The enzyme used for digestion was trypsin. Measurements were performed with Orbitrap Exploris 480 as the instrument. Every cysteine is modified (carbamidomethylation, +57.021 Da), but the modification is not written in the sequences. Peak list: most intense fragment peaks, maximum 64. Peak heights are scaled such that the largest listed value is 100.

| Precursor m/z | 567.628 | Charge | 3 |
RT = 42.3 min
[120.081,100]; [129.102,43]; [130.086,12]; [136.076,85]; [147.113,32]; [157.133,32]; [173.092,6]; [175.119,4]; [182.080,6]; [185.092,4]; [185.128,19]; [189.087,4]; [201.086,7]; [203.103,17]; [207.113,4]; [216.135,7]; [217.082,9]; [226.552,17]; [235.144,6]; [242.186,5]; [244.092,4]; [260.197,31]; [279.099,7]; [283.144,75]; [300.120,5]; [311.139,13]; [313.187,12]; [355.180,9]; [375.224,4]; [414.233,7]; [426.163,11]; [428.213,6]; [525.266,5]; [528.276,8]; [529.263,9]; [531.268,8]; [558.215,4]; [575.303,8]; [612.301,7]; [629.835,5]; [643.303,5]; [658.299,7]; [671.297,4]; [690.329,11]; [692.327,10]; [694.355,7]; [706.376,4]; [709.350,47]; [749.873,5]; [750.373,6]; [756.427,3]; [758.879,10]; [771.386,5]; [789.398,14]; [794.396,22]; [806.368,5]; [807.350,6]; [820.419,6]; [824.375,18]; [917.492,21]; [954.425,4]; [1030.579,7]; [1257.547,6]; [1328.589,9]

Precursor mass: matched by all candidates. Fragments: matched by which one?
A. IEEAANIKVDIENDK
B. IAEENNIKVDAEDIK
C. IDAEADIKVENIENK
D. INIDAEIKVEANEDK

Choice B (IAEENNIKVDAEDIK).

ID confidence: confident
Assigned peaks:
y1 +K	147.113
y2 +I	260.197
y3 +D	375.224
y5 +AE	575.303
y6 +D	690.329
y7 +V	789.398
y8 +K	917.492
y9 +I	1030.579
y11^2 +NN	629.835
y12^2 +E	694.355
y13^2 +E	758.879
y14^2 +A	794.396
b2 +IA	185.128
b6	671.297
y1-H2O	129.102
y1-NH3	130.086
y2-H2O	242.186
y7-H2O	771.386
y13-H2O^2	749.873
a2	157.133
a6	643.303
KVDA internal	414.233
y13-H2O^2 isotope	750.373